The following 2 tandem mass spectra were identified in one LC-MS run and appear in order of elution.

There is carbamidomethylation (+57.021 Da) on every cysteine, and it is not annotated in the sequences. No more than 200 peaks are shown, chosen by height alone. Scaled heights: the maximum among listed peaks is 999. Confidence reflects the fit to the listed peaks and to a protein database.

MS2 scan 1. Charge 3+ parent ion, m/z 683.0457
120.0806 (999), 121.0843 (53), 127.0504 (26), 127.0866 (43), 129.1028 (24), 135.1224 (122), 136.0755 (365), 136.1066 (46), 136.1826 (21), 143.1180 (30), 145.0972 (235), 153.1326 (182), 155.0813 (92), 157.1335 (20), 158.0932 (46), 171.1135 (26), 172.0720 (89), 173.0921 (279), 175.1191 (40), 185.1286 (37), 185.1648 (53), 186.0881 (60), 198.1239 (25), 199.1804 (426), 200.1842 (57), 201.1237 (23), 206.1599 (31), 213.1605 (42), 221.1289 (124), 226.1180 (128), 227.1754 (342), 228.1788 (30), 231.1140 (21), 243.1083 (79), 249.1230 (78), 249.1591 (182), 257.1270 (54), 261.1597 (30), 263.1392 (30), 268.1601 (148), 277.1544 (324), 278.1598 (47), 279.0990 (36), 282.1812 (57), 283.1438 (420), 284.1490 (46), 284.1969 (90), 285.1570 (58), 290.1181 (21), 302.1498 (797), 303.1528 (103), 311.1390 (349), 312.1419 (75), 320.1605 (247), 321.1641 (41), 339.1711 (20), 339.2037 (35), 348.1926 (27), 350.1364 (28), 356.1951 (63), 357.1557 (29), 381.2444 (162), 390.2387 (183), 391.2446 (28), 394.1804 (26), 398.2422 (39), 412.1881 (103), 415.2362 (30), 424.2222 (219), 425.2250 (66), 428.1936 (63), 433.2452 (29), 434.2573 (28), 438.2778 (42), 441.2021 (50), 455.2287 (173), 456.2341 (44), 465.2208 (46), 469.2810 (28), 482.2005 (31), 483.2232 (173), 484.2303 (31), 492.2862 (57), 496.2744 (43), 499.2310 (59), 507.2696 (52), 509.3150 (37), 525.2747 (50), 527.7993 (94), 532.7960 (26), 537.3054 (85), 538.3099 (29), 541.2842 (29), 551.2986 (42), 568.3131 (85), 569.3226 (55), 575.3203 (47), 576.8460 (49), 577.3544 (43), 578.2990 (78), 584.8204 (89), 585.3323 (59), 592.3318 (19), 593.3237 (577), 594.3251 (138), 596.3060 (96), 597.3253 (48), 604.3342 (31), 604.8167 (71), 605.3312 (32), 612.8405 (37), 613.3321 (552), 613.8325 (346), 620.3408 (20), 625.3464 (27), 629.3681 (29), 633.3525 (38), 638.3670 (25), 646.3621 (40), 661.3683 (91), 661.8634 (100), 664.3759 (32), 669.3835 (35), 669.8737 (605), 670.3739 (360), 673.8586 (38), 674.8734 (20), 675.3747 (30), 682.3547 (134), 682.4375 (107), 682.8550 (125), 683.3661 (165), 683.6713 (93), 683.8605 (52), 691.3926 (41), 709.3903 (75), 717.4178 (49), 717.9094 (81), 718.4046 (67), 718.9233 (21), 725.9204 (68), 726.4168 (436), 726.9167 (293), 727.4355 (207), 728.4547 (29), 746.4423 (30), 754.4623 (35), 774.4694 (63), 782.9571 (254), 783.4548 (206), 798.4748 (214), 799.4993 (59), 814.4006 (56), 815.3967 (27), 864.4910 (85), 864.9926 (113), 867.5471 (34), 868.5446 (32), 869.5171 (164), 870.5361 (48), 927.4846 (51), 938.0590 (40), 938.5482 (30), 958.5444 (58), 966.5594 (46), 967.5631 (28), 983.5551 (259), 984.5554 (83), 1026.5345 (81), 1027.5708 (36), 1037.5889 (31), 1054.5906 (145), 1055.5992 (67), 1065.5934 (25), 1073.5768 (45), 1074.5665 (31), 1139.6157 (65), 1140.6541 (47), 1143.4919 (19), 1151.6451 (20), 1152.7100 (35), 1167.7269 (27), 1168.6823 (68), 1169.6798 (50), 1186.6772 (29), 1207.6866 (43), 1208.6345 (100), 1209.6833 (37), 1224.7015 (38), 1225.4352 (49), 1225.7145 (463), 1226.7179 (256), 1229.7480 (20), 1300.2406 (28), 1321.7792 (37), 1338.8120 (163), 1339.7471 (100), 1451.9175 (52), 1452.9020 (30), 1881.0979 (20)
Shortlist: {"ATFYLLIGNANAAK[Label:13C(6)]PDLDK[Label:13C(6)]": 0.99}
PTMs: a heavy SILAC label on K14 and a heavy SILAC label on K19
Protein: Mitochondrial import receptor subunit TOM70 (TOMM70, O94826)
Organism: Homo sapiens
Explained peaks:
  153.1326 y1
  268.1601 y2
  381.2444 y3
  496.2744 y4
  593.3237 y5
  727.4355 y6
  798.4748 y7
  869.5171 y8
  983.5551 y9
  492.2862 y9++
  1054.5906 y10
  527.7993 y10++
  584.8204 y11++
  613.3321 y12++
  669.8737 y13++
  726.4168 y14++
  782.9571 y15++
  864.4910 y16++
  173.0921 b2
  320.1605 b3
  483.2232 b4
  596.3060 b5
  709.3903 b6
  135.1224 y1-H2O
  136.1066 y1-NH3
  1208.6345 y12-NH3
  604.8167 y12-NH3++
  717.4178 y14-H2O++
  717.9094 y14-NH3++
  155.0813 b2-H2O
  302.1498 b3-H2O
  578.2990 b5-H2O
  145.0972 a2
  455.2287 a4
  568.3131 a5
  143.1180 internal IG-CO
  158.0932 internal NA-CO
  171.1135 internal IG
  172.0720 internal GN
  186.0881 internal NA
  199.1804 internal LL-CO
  206.1599 internal AK[Label:13C(6)]
  221.1289 internal TF-CO
  227.1754 internal LL
  231.1140 internal TF-H2O
  243.1083 internal GNA
  249.1230 internal TF
  249.1591 internal YL-CO
  257.1270 internal ANA
  277.1544 internal YL
  283.1438 internal FY-CO
  284.1969 internal LIG
  285.1570 internal IGN
  311.1390 internal FY
  356.1951 internal IGNA
  357.1557 internal GNAN
  390.2387 internal YLL
  391.2446 internal NAAK[Label:13C(6)]
  394.1804 internal TFY-H2O
  398.2422 internal LIGN
  412.1881 internal TFY
  424.2222 internal FYL
  441.2021 internal PDLD
  525.2747 internal TFYL
  537.3054 internal FYLL
  120.0806 imm F
  136.0755 imm Y
  121.0843 imm F M+1
  200.1842 internal LL-CO M+1
  228.1788 internal LL M+1
  278.1598 internal YL M+1
  284.1490 internal FY-CO M+1
  303.1528 b3-H2O M+1
  312.1419 internal FY M+1
  321.1641 b3 M+1
  425.2250 internal FYL M+1
  456.2341 a4 M+1
  484.2303 b4 M+1
  538.3099 internal FYLL M+1
  569.3226 a5 M+1
  585.3323 y11++ M+1
  594.3251 y5 M+1
  613.8325 y12++ M+1
  670.3739 y13++ M+1
  718.4046 y14-NH3++ M+1
  726.9167 y14++ M+1
  783.4548 y15++ M+1
  864.9926 y16++ M+1
  984.5554 y9 M+1
  1055.5992 y10 M+1

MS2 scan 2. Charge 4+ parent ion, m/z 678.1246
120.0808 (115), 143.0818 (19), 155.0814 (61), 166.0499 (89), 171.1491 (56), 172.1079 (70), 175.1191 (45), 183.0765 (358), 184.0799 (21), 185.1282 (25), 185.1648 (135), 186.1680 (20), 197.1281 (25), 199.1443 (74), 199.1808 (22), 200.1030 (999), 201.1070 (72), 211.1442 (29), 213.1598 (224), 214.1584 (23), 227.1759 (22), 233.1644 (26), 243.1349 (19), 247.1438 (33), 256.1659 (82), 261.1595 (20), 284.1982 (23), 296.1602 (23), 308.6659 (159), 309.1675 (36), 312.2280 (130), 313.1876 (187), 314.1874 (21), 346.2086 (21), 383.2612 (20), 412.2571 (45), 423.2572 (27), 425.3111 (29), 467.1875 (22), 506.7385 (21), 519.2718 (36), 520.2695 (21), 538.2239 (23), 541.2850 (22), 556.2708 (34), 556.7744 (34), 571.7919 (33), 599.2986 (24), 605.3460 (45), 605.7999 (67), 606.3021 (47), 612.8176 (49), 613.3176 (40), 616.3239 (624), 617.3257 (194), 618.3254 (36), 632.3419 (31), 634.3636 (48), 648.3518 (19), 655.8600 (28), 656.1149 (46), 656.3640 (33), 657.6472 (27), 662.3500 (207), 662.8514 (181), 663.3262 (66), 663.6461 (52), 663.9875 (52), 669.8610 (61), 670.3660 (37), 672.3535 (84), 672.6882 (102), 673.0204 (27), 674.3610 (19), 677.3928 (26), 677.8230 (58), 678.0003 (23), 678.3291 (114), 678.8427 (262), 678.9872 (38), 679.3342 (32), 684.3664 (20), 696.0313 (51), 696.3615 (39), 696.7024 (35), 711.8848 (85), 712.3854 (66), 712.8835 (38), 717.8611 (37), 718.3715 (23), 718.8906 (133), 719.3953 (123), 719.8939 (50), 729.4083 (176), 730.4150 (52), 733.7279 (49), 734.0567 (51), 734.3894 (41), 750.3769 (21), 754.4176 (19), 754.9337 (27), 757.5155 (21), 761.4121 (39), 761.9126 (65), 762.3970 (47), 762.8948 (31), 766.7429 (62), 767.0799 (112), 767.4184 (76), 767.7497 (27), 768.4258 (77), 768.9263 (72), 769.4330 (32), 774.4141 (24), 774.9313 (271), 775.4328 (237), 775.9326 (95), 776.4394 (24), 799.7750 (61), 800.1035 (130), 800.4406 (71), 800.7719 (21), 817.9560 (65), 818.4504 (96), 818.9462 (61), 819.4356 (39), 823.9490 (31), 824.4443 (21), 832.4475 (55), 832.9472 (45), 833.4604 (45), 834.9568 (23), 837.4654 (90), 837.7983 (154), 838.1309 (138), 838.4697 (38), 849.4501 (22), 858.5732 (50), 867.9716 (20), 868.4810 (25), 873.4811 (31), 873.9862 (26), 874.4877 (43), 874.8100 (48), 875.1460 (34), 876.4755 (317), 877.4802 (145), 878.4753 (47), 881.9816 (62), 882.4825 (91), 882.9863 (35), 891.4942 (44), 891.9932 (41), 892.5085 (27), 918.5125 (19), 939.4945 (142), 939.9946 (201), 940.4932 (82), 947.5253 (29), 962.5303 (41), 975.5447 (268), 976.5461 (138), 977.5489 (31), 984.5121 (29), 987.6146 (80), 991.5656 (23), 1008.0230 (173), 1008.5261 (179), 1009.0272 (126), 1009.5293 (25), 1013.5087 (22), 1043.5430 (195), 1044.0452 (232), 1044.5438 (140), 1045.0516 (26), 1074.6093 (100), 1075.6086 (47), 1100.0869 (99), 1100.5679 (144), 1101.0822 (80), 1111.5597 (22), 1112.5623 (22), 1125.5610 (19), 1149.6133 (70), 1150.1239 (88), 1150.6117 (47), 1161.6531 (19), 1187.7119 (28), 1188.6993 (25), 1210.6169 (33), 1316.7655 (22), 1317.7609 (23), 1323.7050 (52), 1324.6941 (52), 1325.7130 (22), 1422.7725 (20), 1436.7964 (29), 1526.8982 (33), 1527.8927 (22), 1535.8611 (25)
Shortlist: {"AQLVVIAHDVDPIELVVFLPALCR with a sodium ion in place of a proton (+21.982 Da) (unlocalised)": 0.90}
Protein: Large ribosomal subunit protein eL8 (RPL7A, P62424)
Organism: Homo sapiens
Explained peaks:
  175.1191 y1
  519.2718 y4
  616.3239 y5
  308.6659 y5++
  729.4083 y6
  876.4755 y7
  975.5447 y8
  1074.6093 y9
  669.8610 y11++
  774.9313 y13++
  832.4475 y14++
  881.9816 y15++
  939.4945 y16++
  1008.0230 y17++
  672.3535 y17+++
  1043.5430 y18++
  696.0313 y18+++
  1100.0869 y19++
  733.7279 y19+++
  1149.6133 y20++
  766.7429 y20+++
  799.7750 y21+++
  837.4654 y22+++
  200.1030 b2
  313.1876 b3
  412.2571 b4
  947.5253 b9
  867.9716 b16++
  599.2986 y5-NH3
  183.0765 b2-NH3
  296.1602 b3-NH3
  172.1079 a2
  171.1491 internal VV-CO
  185.1282 internal IA
  185.1648 internal LV-CO
  199.1443 internal VV
  211.1442 internal PI
  213.1598 internal LV
  233.1644 internal FL-CO
  247.1438 internal VF
  261.1595 internal FL
  284.1982 internal VIA
  312.2280 internal LVV
  346.2086 internal VVF
  383.2612 internal VVIA
  425.3111 internal LVVI
  467.1875 internal HDVD
  120.0808 imm F
  184.0799 b2-NH3 M+1
  186.1680 internal LV-CO M+1
  201.1070 b2 M+1
  309.1675 y5++ M+1
  314.1874 b3 M+1
  520.2695 y4 M+1
  617.3257 y5 M+1
  618.3254 y5 M+2
  670.3660 y11++ M+1
  672.6882 y17+++ M+1
  673.0204 y17+++ M+2
  696.3615 y18+++ M+1
  696.7024 y18+++ M+2
  730.4150 y6 M+1
  734.0567 y19+++ M+1
  734.3894 y19+++ M+2
  767.0799 y20+++ M+1
  767.4184 y20+++ M+2
  767.7497 y20+++ M+3
  775.4328 y13++ M+1
  775.9326 y13++ M+2
  776.4394 y13++ M+3
  800.1035 y21+++ M+1
  800.4406 y21+++ M+2
  800.7719 y21+++ M+3
  832.9472 y14++ M+1
  833.4604 y14++ M+2
  837.7983 y22+++ M+1
  838.1309 y22+++ M+2
  838.4697 y22+++ M+3
  868.4810 b16++ M+1
  877.4802 y7 M+1
  878.4753 y7 M+2
  882.4825 y15++ M+1
  882.9863 y15++ M+2
  939.9946 y16++ M+1
  940.4932 y16++ M+2
  976.5461 y8 M+1
  977.5489 y8 M+2
  1008.5261 y17++ M+1
  1009.0272 y17++ M+2
  1009.5293 y17++ M+3
  1044.0452 y18++ M+1
  1044.5438 y18++ M+2
  1045.0516 y18++ M+3
  1075.6086 y9 M+1
  1150.1239 y20++ M+1
  1150.6117 y20++ M+2

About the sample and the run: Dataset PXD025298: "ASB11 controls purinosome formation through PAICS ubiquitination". The specimen is from Homo sapiens. Sample details: material: kidney cells; treatment: proteasome inhibitor MG132; dose: 1 mM; time: 16 hours; medium: SILAC DMEM with 10% dialyzed fetal bovine serum; extract: K-ε-GG ubiquitin remnant peptide enrichment; method: SILAC (heavy Arg10/Lys6 vs light), Orbitrap Elite; silac mix: ASB11 overexpression (heavy) vs empty vector (light). The proteins had been digested by trypsin. MS2 fragmentation method: HCD.